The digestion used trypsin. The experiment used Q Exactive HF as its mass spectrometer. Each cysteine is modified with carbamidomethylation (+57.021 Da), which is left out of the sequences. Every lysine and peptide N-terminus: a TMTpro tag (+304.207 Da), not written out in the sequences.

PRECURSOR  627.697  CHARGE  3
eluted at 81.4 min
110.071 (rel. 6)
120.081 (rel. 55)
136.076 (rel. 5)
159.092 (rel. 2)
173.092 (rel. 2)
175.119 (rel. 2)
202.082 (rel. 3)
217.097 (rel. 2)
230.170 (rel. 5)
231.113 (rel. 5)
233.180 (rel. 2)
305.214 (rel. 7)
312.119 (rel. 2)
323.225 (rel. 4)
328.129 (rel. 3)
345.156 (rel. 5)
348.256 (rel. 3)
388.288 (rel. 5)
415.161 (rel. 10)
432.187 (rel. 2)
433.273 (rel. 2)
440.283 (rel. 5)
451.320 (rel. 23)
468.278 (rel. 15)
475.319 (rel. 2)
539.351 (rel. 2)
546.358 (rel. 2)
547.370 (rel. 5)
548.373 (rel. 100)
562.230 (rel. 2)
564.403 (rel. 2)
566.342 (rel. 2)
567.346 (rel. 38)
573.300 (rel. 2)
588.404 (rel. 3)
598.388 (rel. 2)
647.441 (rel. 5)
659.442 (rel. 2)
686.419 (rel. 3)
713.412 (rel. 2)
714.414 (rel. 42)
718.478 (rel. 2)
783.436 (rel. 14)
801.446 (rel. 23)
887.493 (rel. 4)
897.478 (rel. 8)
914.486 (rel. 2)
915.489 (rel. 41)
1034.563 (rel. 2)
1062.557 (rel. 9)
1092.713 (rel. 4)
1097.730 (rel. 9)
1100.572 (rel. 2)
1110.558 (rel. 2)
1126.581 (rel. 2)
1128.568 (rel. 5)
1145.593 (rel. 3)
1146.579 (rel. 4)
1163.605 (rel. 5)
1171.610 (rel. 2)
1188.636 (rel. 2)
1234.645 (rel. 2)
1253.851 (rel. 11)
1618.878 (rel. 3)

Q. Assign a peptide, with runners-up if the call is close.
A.
1. YVFSNFTAVPK [near certain, 99%]

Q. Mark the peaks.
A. [(548.37, "y2"), (120.08, "Imm-F"), (714.41, "b3"), (915.49, "b5"), (567.35, "b2"), (451.32, "y1"), (801.45, "b4"), (468.28, "b1"), (783.44, "b4-H2O"), (1062.56, "b6"), (897.48, "b5-H2O"), (305.21, "cleaved tag"), (440.28, "a1"), (1163.61, "b7"), (647.44, "y3"), (136.08, "Imm-Y"), (887.49, "a5"), (1146.58, "b7-NH3"), (686.42, "a3"), (202.08, "int(SN)"), (1145.59, "b7-H2O"), (718.48, "y4"), (1234.65, "b8"), (173.09, "int(TA)"), (1034.56, "a6"), (539.35, "a2")]